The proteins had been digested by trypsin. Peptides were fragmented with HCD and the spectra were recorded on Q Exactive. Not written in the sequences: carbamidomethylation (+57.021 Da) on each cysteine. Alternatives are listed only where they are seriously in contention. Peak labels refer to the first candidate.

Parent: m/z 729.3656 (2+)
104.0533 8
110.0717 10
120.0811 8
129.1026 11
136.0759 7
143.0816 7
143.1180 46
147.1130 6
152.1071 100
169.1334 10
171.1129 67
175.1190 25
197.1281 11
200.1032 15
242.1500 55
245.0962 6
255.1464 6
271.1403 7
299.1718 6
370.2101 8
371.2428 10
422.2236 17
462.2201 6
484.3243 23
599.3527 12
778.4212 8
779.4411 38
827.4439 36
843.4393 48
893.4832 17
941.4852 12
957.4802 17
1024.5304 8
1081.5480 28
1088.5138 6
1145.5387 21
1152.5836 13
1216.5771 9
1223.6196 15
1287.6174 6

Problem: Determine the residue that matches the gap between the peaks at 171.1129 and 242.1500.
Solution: Observed difference: 71.0371. Matching residue: alanine (A). Residue mass: 71.0371.

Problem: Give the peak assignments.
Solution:
y1	175.12
y2	371.24
y3	484.32
y4	599.35
y6	843.44
y6²⁺	422.22
y7	957.48
y8	1088.51
y9	1145.54
y10	1216.58
y11	1287.62
b2	171.11
b3	242.15
b5	370.21
y6-CH4SO	779.44
y7-CH4SO	893.48
y8-CH4SO	1024.53
y9-CH4SO	1081.55
y10-CH4SO	1152.58
y11-CH4SO	1223.62
a2	143.12
int AA	143.08
int AAG	200.10
int PM(ox)	245.10
int VAAG	299.17
imm M	104.05

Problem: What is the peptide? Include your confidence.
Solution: AVAAGMNPM(ox)DLK(cr)R, probability 85% or AVAAGM(ox)NPMDLK(cr)R, probability 10%

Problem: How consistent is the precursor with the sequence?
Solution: Calculated m/z: 729.3656; error: 0.0 ppm.

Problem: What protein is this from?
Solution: Chaperonin GroEL (groEL, P0A6F7), residues 106 to 118.